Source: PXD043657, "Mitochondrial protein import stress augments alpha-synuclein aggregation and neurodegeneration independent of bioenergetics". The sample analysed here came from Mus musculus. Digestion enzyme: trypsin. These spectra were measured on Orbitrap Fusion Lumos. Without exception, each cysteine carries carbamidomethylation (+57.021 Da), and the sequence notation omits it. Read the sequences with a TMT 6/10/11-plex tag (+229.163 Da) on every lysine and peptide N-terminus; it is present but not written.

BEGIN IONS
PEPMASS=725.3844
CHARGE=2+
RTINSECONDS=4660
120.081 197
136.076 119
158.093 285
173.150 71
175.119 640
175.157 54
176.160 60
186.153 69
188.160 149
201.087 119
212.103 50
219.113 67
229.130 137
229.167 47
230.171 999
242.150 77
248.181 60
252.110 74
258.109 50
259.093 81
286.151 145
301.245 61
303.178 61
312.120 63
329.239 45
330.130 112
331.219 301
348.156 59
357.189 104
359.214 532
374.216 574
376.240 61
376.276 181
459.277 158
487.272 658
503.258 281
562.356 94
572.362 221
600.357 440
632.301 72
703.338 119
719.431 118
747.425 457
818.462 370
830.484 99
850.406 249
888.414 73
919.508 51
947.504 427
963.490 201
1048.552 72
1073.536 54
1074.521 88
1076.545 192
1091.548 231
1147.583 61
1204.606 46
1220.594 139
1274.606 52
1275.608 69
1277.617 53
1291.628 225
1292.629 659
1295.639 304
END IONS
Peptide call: EQLFAEEAGAR, secure, 99%
Formula: C60[13C]4H101N16[15N]O21
Calculated monoisotopic mass: 1448.7462 Da
Bonds covered: 10 of 10
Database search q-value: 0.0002
Organism: Mus musculus
Order taken from the database: none
Peak identities: {"120.081": "F immonium", "158.093": "y(1)-NH3", "175.119": "y(1)", "201.087": "int(AE)", "219.113": "int(FA)", "229.130": "y(2)-NH3", "230.171": "intact tag", "242.150": "int(QL)", "258.109": "int(EAG)", "259.093": "int(EE)", "286.151": "y(3)-NH3", "303.178": "y(3)", "312.120": "int(AEE-H2O)", "330.130": "int(AEE)", "331.219": "a(1)", "348.156": "int(FAE)", "357.189": "y(4)-NH3", "359.214": "b(1)", "374.216": "y(4)", "459.277": "a(2)", "487.272": "b(2)", "503.258": "y(5)", "572.362": "a(3)", "600.357": "b(3)", "632.301": "y(6)", "703.338": "y(7)", "719.431": "a(4)", "747.425": "b(4)", "818.462": "b(5)", "850.406": "y(8)", "919.508": "a(6)", "947.504": "b(6)", "963.490": "y(9)", "1048.552": "a(7)", "1073.536": "y(10)-H2O", "1074.521": "y(10)-NH3", "1076.545": "b(7)", "1091.548": "y(10)", "1147.583": "b(8)", "1204.606": "b(9)"}